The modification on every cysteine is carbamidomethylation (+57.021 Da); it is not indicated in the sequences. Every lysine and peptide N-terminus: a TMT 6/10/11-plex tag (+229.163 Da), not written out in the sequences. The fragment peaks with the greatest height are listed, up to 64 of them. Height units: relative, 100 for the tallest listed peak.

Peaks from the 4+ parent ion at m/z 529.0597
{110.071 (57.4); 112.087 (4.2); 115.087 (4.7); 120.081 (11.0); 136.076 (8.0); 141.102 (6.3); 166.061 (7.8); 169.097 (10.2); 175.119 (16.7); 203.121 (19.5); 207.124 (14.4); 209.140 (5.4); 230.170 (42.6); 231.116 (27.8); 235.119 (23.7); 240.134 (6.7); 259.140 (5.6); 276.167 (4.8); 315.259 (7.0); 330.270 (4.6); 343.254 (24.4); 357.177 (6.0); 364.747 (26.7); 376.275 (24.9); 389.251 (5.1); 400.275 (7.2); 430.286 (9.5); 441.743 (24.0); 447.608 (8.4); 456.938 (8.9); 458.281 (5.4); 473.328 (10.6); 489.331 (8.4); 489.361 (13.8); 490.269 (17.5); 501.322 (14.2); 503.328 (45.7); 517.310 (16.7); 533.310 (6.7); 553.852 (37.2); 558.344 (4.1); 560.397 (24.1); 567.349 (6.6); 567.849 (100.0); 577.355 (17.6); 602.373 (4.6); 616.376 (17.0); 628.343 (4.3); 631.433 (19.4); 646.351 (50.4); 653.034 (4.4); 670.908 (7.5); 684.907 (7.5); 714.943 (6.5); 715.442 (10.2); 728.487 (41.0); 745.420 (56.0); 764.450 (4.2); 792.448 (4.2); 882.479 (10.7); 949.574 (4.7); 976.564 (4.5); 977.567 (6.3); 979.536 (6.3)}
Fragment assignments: b6++ 567.85; immonium H 110.07; y6 745.42; y5 646.35; b5++ 503.33; whole tag 230.17; b1 343.25; y7++ 441.74; internal PH 235.12; b3 577.36; y8++ 490.27; b7++ 616.38; y1 175.12; y4 517.31; internal PH-CO 207.12; immonium F 120.08; y7 882.48; b2 430.29; b8+++ 456.94; b8++ 684.91; a1 315.26; y8 979.54; internal VEQ 357.18; y2-NH3 259.14; y3 389.25; y2 276.17; y5-H2O 628.34; immonium R-NH3 112.09; internal AKE 558.34
Sequence: ISFAKEPHVEQITR
Confidence: 0.99
Also possible: none
Monoisotopic mass: 2112.2097 Da
Precursor mass error: -0.0 ppm
Intensity explained: 60%
Bonds covered: 12 of 13
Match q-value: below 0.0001
Organism: Mus musculus
Measured neutral mass: 2112.210 Da
Residues whose order the peaks leave open: A4-K5

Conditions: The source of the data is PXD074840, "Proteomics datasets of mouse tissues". Species: Mus musculus. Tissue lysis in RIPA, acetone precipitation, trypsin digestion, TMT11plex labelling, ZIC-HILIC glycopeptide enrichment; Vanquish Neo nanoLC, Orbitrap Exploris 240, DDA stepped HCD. Proteolysis: trypsin. MS/MS on Orbitrap Exploris 240, fragmentation by HCD.